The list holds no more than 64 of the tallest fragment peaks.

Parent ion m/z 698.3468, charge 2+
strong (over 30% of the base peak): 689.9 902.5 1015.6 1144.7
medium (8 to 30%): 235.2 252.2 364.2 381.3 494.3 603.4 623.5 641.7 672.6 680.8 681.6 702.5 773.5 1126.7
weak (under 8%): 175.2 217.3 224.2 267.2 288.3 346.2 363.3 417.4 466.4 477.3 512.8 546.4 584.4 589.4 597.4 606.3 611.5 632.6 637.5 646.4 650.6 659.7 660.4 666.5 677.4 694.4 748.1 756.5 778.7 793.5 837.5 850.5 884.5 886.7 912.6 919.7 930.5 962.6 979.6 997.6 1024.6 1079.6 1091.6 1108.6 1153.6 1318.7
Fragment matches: 175.2 -> y1, 288.3 -> y2, 417.4 -> y3, 546.4 -> y4, 603.4 -> y5, 702.5 -> y6, 773.5 -> y7, 902.5 -> y8, 1015.6 -> y9, 1144.7 -> y10, 641.7 -> y11^2+, 252.2 -> b2, 381.3 -> b3, 494.3 -> b4, 623.5 -> b5, 694.4 -> b6, 793.5 -> b7, 850.5 -> b8, 979.6 -> b9, 1108.6 -> b10, 884.5 -> y8-H2O, 1126.7 -> y10-H2O, 235.2 -> b2-NH3, 363.3 -> b3-H2O, 364.2 -> b3-NH3, 477.3 -> b4-NH3, 606.3 -> b5-NH3, 677.4 -> b6-NH3, 224.2 -> a2
Candidate: NHEIEAVGEELR
Conf.: 99%
Modified residues: none
Elemental formula: C58H94N18O22
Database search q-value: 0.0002
Neutral mass: 1394.679 Da
Residues the ladder does not order: none

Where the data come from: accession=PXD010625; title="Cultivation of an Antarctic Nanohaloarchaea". The study cultivates the Antarctic nanohaloarchaeon Candidatus Nanohaloarchaeum antarcticus and shows it depends on the haloarchaeal host Halorubrum lacusprofundi. Proteomics of an enrichment co-culture rich in the nanohaloarchaeon assessed its metabolic pathways and the very large SPEARE protein. Protein from one culture was separated by gel electrophoresis into molecular-weight slices, and each slice was analysed. Sample conditions: run type: fraction series; organism: Candidatus Nanohaloarchaeum antarcticus with Halorubrum lacusprofundi (enrichment co-culture); material: cells (whole cell protein extract); extract: SDS-PAGE gel slice, in-gel trypsin digest; fraction: gel slice 52-95 kDa. The peptides result from digestion with trypsin. Data were collected on Orbitrap Fusion Lumos. The fragment scans are low resolution (about ±0.5 m/z).